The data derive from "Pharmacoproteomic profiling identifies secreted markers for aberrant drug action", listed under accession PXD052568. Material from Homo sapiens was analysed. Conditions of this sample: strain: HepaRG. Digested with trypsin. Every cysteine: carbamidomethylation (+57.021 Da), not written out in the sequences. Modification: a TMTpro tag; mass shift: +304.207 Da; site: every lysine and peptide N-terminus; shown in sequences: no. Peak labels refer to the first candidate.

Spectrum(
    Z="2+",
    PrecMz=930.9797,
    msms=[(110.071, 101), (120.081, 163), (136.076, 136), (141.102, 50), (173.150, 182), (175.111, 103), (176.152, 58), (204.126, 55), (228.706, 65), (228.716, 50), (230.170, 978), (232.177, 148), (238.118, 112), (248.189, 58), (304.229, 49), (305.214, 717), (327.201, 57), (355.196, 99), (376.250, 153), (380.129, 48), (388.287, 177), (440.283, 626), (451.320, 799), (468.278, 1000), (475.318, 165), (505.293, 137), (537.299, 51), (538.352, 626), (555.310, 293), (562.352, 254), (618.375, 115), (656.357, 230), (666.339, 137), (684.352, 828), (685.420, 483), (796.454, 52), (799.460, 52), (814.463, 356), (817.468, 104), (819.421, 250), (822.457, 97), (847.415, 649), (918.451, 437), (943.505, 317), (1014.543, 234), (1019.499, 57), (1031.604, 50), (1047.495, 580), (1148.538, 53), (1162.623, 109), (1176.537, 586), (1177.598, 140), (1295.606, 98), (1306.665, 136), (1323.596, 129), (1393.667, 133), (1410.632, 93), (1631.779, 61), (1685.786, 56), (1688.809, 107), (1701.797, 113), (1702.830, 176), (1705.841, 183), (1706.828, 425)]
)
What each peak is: F immonium (120.08) | Y immonium (136.08) | tag ion (305.21) | a(1) (440.28) | y(1) (451.32) | b(1) (468.28) | b(2)-H2O (537.30) | y(2) (538.35) | b(2) (555.31) | a(3) (656.36) | b(3)-H2O (666.34) | b(3) (684.35) | y(3) (685.42) | y(4)-H2O (796.45) | y(4) (814.46) | a(4) (819.42) | b(4) (847.42) | b(5) (918.45) | y(5) (943.51) | y(6) (1014.54) | a(6) (1019.50) | b(6) (1047.50) | a(7) (1148.54) | b(7) (1176.54) | y(7) (1177.60) | a(8) (1295.61) | b(8) (1323.60) | b(9) (1410.63)
Ranking:
* YSEYAEEFSK (firm, 99%)
Modified residues: only the fixed ones
Elemental formula: C73[13C]14H127N13[15N]4O27
Theoretical neutral mass: 1859.9438 Da
Precursor mass error: +0.5 ppm
Share of listed intensity explained: 67%
Bonds covered: 9 of 9
Protein match: Phosphatidylinositol-3,5-bisphosphate 3-phosphatase MTMR6 (MTMR6, Q9Y217)
Residues: 595-604
Neutral mass: 1859.945 Da
Order not fixed by the main ion series: none